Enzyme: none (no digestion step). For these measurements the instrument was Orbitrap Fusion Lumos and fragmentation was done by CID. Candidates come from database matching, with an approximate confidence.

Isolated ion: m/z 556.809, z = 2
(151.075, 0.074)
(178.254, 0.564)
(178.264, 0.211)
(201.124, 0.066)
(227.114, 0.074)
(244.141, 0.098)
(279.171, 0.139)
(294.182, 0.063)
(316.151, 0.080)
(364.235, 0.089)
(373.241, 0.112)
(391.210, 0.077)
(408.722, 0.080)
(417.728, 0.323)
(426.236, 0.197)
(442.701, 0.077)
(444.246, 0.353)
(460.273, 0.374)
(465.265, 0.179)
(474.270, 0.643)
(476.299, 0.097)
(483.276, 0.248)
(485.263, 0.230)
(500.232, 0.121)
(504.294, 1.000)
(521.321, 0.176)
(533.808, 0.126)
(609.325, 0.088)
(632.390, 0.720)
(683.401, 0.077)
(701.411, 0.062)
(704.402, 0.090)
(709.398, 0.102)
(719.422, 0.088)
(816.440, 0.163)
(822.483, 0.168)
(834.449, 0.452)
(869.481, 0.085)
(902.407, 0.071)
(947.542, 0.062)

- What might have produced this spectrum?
  SRFLKSDLF - 0.99

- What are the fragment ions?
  {"279.17": "y2", "609.33": "y5", "869.48": "y7", "244.14": "b2", "391.21": "b3", "504.29": "b4", "632.39": "b5", "719.42": "b6", "834.45": "b7", "417.73": "b7(2+)", "947.54": "b8", "474.27": "b8(2+)", "704.40": "y6-H2O", "426.24": "y7-H2O(2+)", "227.11": "b2-NH3", "701.41": "b6-H2O", "816.44": "b7-H2O", "408.72": "b7-H2O(2+)", "465.27": "b8-H2O(2+)", "476.30": "a4", "316.15": "int(SDL)", "444.25": "int(LKSD)"}

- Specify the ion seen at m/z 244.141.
  The ion b2 accounts for m/z 244.141: the first 2 residues (SR), charge 1+.